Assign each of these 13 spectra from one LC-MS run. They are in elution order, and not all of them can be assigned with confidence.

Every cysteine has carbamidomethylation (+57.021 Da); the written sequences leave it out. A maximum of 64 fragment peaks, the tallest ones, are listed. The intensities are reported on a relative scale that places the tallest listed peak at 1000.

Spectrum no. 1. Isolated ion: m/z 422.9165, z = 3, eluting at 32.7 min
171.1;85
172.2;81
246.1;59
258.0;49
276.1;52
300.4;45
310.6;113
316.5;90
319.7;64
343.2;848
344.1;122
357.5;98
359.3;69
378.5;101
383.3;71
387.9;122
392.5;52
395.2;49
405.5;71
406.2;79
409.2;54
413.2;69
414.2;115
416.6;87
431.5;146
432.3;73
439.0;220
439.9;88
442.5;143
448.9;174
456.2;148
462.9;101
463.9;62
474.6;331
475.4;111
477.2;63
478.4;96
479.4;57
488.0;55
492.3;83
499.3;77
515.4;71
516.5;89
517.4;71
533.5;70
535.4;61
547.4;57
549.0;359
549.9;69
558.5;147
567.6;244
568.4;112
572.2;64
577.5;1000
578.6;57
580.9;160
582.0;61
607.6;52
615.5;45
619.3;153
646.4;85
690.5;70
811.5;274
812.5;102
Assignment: IGVAHVAYIPAR
Confidence: 99%
Mods: none
Calculated mass: 1265.7244 Da
Precursor mass error: +2.5 ppm
Share of listed intensity explained: 42%
Protein match: GTP cyclohydrolase 1 (folE, U1EYR2)
Organism: Cutibacterium granulosum
Order not shown by the fragments: I1-G2, A4-H5, A11-R12
Assignments: y2 246.1, y3 343.2, y4 456.2, y5 619.3, y6 690.5, y9(2+) 499.3, y10(2+) 549.0, b2 171.1, b5 478.4, b8 811.5, b8(2+) 406.2, b9(2+) 462.9, y11(2+) or b6 577.5, b8+i 812.5

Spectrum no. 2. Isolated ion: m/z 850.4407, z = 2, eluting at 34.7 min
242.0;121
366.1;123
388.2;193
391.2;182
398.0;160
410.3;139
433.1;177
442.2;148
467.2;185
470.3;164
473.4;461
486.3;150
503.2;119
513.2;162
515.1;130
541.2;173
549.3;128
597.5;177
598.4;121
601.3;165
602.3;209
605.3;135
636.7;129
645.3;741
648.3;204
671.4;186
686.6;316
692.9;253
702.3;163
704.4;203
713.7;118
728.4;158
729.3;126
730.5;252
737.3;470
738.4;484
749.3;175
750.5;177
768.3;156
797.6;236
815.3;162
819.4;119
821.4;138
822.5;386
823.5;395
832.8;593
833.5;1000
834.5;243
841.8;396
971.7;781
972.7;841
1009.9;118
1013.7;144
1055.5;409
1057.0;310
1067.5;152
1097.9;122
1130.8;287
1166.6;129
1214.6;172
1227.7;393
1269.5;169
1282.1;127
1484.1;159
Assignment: LMAGLDKPNN(deam)GDAALAK
Confidence: 70%
Assignments: y5 473.4, y7 645.3, y10 971.7, y12 1214.6, y14(2+) 692.9, y15(2+) 728.4, b5 486.3, b6 601.3, b10 1055.5, b12 1227.7, parent-H2O(2+) 841.8

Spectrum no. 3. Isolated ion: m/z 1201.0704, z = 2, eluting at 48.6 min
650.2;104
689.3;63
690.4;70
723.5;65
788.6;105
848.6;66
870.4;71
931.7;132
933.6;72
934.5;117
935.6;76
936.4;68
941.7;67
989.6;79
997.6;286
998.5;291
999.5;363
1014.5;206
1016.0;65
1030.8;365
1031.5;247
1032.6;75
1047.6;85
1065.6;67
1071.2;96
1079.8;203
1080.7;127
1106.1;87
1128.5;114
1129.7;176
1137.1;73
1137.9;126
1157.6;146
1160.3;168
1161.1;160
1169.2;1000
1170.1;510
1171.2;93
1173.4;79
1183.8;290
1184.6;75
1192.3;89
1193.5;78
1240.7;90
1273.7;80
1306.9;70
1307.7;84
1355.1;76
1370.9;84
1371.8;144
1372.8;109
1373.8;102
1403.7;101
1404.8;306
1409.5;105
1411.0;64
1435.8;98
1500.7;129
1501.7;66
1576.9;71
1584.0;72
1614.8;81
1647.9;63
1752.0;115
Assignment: unassigned

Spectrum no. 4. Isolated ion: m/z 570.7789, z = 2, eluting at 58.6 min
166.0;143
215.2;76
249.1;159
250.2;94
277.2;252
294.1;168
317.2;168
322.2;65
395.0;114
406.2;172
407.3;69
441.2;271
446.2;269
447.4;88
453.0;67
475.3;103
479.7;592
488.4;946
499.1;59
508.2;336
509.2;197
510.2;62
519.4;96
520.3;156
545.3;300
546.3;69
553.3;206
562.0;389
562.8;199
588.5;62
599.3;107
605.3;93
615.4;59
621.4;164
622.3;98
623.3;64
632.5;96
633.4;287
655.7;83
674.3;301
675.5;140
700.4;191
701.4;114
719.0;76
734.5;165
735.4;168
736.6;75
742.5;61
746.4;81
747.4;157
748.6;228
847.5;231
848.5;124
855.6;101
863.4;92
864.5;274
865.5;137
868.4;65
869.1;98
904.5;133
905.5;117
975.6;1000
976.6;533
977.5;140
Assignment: HVGTFGTFGAF
Confidence: 98%
Mods: none
Calculated mass: 1139.5400 Da
Precursor mass error: +2.8 ppm
Share of listed intensity explained: 39%
Order not shown by the fragments: H1-T4, G6-T7, F8-A10
Assignments: y1 166.0, y4 441.2, y6 599.3, y7 746.4, b7 700.4, b10 975.6, b10(2+) 488.4, y3-NH3 or b3-NH3 277.2, y3 or b3 294.1, y8 or b8 847.5, y9 or b9 904.5, parent-H2O(2+) 562.0, b7+i 701.4, b10+i 976.6

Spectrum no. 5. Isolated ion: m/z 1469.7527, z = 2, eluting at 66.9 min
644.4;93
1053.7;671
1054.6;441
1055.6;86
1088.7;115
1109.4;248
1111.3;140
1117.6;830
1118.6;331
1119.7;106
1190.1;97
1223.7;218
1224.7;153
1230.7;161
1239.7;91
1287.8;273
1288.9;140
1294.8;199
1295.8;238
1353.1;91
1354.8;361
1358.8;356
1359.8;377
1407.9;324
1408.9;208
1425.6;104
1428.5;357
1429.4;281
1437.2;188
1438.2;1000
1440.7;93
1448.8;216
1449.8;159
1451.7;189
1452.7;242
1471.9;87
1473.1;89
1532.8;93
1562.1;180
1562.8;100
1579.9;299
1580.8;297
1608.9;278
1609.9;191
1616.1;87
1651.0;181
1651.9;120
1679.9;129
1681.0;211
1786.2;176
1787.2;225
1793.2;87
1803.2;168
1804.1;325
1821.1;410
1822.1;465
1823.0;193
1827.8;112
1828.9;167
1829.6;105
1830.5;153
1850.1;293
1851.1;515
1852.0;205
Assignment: EEVGTVITSGDGIAHIAGLPSAM(ox)ANELLR as its M+1 isotope
Confidence: 90%
Mods: oxidation on M23
Calculated mass: 2936.4913 Da
Share of listed intensity explained: 40%
Protein match: ATP synthase subunit alpha (atpA, U1GMK3)
Organism: Cutibacterium granulosum
Order not shown by the fragments: E1-D11, P20-A24, N25-R29
Assignments: y5 644.4, y10 1117.6, y11 1230.7, y12 1287.8, y13 1358.8, y14 1471.9, y15 1608.9, y16 1679.9, y17 1793.2, y18 1850.1, b11 1088.7, b16 1579.9, b17 1651.0, b19 1821.1, b15-H2O 1448.8, y10+i 1118.6, y12+i 1288.9, y13+i 1359.8, b15-H2O+i 1449.8, y14+i 1473.1, b16+i 1580.8, y15+i 1609.9, b17+i 1651.9, b19+i 1822.1

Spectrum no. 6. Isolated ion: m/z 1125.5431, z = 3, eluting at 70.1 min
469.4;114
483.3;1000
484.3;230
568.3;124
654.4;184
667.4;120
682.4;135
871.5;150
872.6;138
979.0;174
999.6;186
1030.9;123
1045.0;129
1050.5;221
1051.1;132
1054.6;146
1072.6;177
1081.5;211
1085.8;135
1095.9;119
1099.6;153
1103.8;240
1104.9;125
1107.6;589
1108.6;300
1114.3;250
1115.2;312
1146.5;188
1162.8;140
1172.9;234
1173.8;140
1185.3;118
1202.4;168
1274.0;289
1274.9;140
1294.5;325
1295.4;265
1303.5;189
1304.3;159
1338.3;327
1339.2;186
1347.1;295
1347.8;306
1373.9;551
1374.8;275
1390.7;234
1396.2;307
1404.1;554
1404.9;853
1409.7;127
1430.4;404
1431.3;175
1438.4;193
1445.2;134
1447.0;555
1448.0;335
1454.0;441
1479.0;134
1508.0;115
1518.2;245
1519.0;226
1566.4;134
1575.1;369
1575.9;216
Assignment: IIIEVNSWQ(deam)SEDLEGM(ox)HDVYQGFALPPNR
Confidence: 50%
Runners-up: IIIEVNSWQSEDLEGM(ox)HDVYQ(deam)GFALPPNR 5%
Same sequence; the site is what is uncertain.
Assignments for the leading candidate: y4 483.3, y6 667.4, y8 871.5, y9 999.6, y10 1162.8, y20(2+) 1146.5, y22(2+) 1303.5, y23(2+) 1347.1, y24(2+) 1404.1, y25(2+) 1454.0, y26(2+) 1518.2, y27(2+) 1575.1, y27(3+) 1050.5, b4 469.4, b5 568.3, b6 682.4, b25(2+) 1447.0, a6 or y17(3+) 654.4, y4+i 484.3

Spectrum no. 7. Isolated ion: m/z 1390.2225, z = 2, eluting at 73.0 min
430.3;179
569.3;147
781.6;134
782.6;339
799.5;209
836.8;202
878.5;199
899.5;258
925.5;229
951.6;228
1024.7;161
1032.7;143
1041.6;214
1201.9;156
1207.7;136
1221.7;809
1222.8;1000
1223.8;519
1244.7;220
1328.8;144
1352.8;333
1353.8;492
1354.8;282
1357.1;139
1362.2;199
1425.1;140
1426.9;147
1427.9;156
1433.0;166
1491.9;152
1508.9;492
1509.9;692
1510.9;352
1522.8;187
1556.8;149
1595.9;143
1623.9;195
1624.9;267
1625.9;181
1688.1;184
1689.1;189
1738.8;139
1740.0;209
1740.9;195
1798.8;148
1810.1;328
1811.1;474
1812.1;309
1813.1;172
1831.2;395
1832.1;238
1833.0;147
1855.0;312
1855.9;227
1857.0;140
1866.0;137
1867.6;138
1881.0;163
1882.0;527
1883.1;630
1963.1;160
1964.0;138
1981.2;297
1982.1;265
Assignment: STDIAVLVVAADDGVMPQTIEALNHAK as its M+1 isotope
Confidence: 30%
Runners-up: STDIAVLVVAADDGVMPQTIEALN(deam)HAK 25%; STDIAVLVVAADDGVMPQ(deam)TIEALNHAK 15%
Assignments for the leading candidate: y7 782.6, y11 1221.7, y12 1352.8, y14 1508.9, y15 1623.9, y16 1738.8, y17 1810.1, y18 1881.0, b8 799.5, b15 1426.9, y8-NH3 878.5, y14-NH3 1491.9, y19-NH3 1963.1, b8-H2O 781.6, b10-H2O 951.6, b19-H2O 1866.0, b15+i 1427.9, y19-NH3+i 1964.0

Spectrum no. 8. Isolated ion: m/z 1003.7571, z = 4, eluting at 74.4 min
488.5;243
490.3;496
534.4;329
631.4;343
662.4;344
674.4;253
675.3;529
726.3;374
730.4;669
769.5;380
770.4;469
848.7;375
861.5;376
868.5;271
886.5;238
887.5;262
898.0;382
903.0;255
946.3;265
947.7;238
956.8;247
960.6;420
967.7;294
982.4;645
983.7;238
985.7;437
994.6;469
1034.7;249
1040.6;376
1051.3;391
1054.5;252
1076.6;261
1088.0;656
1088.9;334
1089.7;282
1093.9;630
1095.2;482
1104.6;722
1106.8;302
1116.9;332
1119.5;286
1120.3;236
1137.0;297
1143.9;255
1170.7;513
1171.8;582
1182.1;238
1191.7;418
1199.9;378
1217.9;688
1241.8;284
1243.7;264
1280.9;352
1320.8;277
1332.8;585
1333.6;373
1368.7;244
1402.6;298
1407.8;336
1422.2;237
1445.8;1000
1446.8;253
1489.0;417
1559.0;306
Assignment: YREFTQADIDIVGSETLAEHHDIEAPLVMLEALER as its M+1 isotope
Confidence: 90%
Mods: none
Calculated mass: 4009.9731 Da
Share of listed intensity explained: 19%
Order not shown by the fragments: Y1-I11, G13-E15, L17-E24, P26-L27, L30-E31, A32-R35
Assignments: y4 488.5, y6 730.4, y7 861.5, y8 960.6, y10 1170.7, y11 1241.8, y19(2+) 1093.9, y20(2+) 1143.9, y23(2+) 1280.9, y24(3+) 887.5, b12(2+) 726.3, y15(2+) or a7 868.5

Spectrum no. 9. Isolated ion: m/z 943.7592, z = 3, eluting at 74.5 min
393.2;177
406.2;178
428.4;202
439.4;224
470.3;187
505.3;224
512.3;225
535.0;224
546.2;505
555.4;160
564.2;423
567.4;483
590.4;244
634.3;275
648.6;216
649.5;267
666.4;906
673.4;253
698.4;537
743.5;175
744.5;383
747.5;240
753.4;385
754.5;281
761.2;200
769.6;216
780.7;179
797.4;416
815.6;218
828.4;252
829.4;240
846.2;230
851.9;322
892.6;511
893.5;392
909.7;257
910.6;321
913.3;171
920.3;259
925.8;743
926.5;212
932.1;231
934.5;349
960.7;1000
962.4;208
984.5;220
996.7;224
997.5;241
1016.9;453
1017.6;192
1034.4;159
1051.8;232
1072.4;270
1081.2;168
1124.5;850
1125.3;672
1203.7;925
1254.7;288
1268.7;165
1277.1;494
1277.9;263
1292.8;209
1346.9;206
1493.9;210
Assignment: EFFGTSQLSQFMDQN(deam)NPLAEMTHR
Confidence: 40%
Runners-up: EFFGTSQLSQFMDQNN(deam)PLAEMTHR 25%; EFFGTSQLSQFMDQ(deam)NNPLAEMTHR 20%
Same sequence; the site is what is uncertain.
Protein match: DNA-directed RNA polymerase subunit beta (rpoB, U1GE03)
Organism: Cutibacterium granulosum
Assignments for the leading candidate: y5 673.4, y6 744.5, y9(2+) 535.0, y16(2+) 960.7, y17(2+) 1016.9, y18(2+) 1081.2, y19(2+) 1124.5, y21(2+) 1203.7, y22(2+) 1277.1, y22(3+) 851.9, b7 797.4, b8 910.6, b9 997.5, b3-H2O 406.2, b5-H2O 564.2, b8-H2O 892.6, b11-H2O 1254.7

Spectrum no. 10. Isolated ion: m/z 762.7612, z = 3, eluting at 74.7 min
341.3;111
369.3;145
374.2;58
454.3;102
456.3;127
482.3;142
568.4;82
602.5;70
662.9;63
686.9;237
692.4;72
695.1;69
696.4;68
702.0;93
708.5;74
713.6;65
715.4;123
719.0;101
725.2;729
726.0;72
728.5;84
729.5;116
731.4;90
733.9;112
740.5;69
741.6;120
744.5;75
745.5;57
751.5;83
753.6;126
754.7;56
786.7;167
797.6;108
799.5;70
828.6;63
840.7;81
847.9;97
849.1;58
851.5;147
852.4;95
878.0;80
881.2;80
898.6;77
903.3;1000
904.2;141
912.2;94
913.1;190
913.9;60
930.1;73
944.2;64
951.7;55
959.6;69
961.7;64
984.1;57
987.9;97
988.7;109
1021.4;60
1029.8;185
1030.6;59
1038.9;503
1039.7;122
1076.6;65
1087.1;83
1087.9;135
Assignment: IPTGIPLLYELDDDFKPVIK
Confidence: 99%
Mods: none
Calculated mass: 2285.2559 Da
Precursor mass error: +2.6 ppm
Share of listed intensity explained: 45%
Protein match: 2,3-bisphosphoglycerate-dependent phosphoglycerate mutase (gpmA, A0A9X5LT31)
Organism: Cutibacterium granulosum
Order not shown by the fragments: P6-L7, Y9-L11, F15-K16, P17-K20
Assignments: y4 456.3, y6 731.4, y8 961.7, y9 1076.6, y12(2+) 741.6, y15(2+) 903.3, y16(2+) 959.6, y17(2+) 987.9, y18(2+) 1038.9, y19(2+) 1087.1, y19(3+) 725.2, b4 369.3, b5 482.3, b7 692.4, y7-H2O 828.6, a5 454.3, y3-H2O or a4 341.3

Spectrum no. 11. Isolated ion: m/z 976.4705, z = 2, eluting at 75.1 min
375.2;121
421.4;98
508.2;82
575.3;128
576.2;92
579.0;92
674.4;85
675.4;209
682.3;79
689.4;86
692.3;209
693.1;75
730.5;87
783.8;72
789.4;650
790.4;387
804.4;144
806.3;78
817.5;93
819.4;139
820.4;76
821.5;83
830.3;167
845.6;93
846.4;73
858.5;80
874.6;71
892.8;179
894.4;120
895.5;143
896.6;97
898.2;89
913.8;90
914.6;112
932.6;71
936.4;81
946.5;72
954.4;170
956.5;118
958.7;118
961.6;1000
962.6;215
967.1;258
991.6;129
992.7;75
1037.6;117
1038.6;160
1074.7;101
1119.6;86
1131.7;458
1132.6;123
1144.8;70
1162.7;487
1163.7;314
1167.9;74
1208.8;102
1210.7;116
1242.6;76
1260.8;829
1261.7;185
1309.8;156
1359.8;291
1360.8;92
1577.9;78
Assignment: YENWVEGLN(deam)GDWLISR
Confidence: 98%
Mods: deamidation on N9
Calculated mass: 1950.9112 Da
Precursor mass error: +7.8 ppm
Share of listed intensity explained: 53%
Protein match: Valine--tRNA ligase (valS, A0A9X5LTV8)
Organism: Cutibacterium granulosum
Order not shown by the fragments: Y1-W4, N9-G10, D11-L13, I14-R16
Assignments: y3 375.2, y6 789.4, y8 961.6, y9 1074.7, y10 1131.7, y11 1260.8, y12 1359.8, b5 692.3, b6 821.5, b8 991.6, b13 1577.9, y11-H2O 1242.6, b4-H2O 575.3, b5-NH3 675.4, b6-NH3 804.4, y5 or b5-H2O 674.4, y6+i 790.4, y8+i 962.6, b8+i 992.7, y10+i 1132.6, y11+i 1261.7, y12+i 1360.8

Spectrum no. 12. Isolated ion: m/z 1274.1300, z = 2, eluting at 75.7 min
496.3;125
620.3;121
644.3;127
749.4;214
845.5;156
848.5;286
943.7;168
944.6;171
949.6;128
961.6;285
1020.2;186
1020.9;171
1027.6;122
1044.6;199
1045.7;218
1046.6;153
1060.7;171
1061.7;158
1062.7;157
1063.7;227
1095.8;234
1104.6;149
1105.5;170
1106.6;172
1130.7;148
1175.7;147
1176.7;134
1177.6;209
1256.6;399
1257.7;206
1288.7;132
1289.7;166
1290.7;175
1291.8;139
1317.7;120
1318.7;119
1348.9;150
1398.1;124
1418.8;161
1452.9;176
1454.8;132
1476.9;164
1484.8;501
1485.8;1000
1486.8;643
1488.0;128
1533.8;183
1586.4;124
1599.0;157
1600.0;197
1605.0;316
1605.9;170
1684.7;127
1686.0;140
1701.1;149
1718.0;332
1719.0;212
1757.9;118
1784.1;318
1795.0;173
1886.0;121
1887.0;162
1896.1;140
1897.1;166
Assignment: IDHAFAVDETTGLAYQVMSFGFK
Confidence: 40%
Assignments: y8 943.7, y9 1106.6, y10 1177.6, y11 1290.7, b15 1605.0, y11+i 1291.8, b15+i 1605.9

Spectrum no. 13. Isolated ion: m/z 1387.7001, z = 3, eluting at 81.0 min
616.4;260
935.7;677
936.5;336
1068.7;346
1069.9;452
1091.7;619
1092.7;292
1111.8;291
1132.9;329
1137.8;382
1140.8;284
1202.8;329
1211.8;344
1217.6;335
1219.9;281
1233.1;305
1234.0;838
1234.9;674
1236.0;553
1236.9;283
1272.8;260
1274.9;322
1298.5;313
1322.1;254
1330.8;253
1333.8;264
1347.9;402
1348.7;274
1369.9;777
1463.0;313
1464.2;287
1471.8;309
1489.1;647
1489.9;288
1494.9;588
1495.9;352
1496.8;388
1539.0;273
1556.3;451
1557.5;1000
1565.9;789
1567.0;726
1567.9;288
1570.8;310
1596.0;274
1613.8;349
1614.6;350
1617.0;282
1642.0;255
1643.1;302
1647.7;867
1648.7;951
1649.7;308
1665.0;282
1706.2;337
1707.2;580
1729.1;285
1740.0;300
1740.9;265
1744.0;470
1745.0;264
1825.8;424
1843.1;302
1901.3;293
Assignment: AVTHPDETLFVVDAMIGQDAVN(deam)TAVAFQQGVGFDGVVLTK
Confidence: 45%
Runners-up: AVTHPDETLFVVDAMIGQ(deam)DAVNTAVAFQQGVGFDGVVLTK 25%
Same sequence; the site is what is uncertain.
Assignments for the leading candidate: y6 616.4, y9 935.7, y11 1091.7, y12 1219.9, y13 1347.9, y14 1494.9, y15 1565.9, y16 1665.0, y24(2+) 1211.8, y26(2+) 1333.8, b10 1111.8, b16 1740.0, b28(2+) 1471.8, b31(2+) 1613.8, b37(2+) 1901.3, y13-NH3 1330.8, y9+i 936.5, y11+i 1092.7, y13+i 1348.7, y15+i 1567.0, b16+i 1740.9

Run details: organism=Cutibacterium granulosum DSM 20700. The proteins had been digested by trypsin. Measured on Orbitrap Fusion Lumos (CID). Expect fragment mass errors of up to 0.5 m/z.